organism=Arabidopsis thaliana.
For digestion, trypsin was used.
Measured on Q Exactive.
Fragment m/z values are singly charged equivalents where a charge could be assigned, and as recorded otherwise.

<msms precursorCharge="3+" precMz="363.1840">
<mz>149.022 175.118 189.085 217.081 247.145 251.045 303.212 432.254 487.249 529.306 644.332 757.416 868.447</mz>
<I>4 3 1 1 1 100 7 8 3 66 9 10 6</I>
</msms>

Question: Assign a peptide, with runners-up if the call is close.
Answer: NSELDPEKR
Certainty: firm, 99%

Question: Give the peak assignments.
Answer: 175.12: y1 | 303.21: y2 | 432.25: y3 | 529.31: y4 | 644.33: y5 | 757.42: y6 | 487.25: y8++ | 868.45: y7-H2O | 189.09: internal SE-CO | 217.08: internal SE

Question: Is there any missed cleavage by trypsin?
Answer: The peptide has 1, after K8.

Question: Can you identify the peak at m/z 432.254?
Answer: The signal at m/z 432.254 is annotated y3: the last 3 residues (EKR), charge 1+.

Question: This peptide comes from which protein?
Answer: Chlorophyll a-b binding protein CP29.3, chloroplastic (LHCB4.3, Q9S7W1), residues 208 to 216; it is shared, with other genes numbering 1.

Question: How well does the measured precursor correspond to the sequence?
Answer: Expected m/z 363.1841; deviation -0.3 ppm.